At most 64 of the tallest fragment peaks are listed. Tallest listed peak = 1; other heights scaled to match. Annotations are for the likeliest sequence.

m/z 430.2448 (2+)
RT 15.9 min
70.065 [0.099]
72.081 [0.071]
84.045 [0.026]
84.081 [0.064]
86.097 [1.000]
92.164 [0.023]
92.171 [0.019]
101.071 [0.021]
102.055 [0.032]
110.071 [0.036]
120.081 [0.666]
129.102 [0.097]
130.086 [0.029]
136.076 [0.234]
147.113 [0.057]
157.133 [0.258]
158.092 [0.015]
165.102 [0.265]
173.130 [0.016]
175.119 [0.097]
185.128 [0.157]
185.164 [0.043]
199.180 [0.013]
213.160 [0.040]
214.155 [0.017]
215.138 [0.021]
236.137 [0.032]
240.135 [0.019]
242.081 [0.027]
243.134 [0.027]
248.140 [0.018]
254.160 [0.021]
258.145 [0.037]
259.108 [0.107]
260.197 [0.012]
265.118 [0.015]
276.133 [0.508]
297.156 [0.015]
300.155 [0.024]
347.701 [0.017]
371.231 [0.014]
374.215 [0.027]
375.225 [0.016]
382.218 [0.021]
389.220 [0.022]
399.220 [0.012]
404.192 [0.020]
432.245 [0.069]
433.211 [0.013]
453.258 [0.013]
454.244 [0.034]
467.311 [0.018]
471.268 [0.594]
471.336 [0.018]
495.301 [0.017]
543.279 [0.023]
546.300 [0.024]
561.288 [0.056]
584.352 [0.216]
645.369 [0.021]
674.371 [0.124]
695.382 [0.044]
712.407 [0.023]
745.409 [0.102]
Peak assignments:
| m/z | ion |
|---|---|
| 175.119 | y1 +R |
| 374.215 | y3 +AQ |
| 471.268 | y4 +P |
| 236.137 | y4^2 |
| 584.352 | y5 +I |
| 712.407 | y6 +Q |
| 276.133 | b2 +FQ |
| 389.220 | b3 +I |
| 158.092 | y1-NH3 |
| 453.258 | y4-H2O |
| 454.244 | y4-NH3 |
| 695.382 | y6-NH3 |
| 259.108 | b2-NH3 |
| 248.140 | a2 |
| 297.156 | int PAQ |
| 70.065 | imm(P) |
| 84.045 | imm(Q-NH3) |
| 86.097 | imm(L/I) |
| 101.071 | imm(Q) |
| 120.081 | imm(F) |
Sequence: FQIPAQR [99%]
Formula: C39H62N12O10
Mass error: +4.5 ppm
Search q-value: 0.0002
From protein: Phytanoyl-CoA hydroxylase-interacting protein (Phyhip, Q8K0S0)
Position in protein: 206-212
Organism: Mus musculus
Measured neutral mass: 858.475 Da
Residues the ladder does not order: A5-Q6

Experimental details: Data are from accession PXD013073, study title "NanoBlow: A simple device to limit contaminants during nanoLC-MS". Organism(s): Mus musculus. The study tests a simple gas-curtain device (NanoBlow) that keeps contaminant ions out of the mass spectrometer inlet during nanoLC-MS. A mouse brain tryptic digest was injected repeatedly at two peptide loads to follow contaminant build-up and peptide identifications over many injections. The peptides result from digestion with trypsin. The fragmentation method was HCD, and the measurements were made on Q Exactive.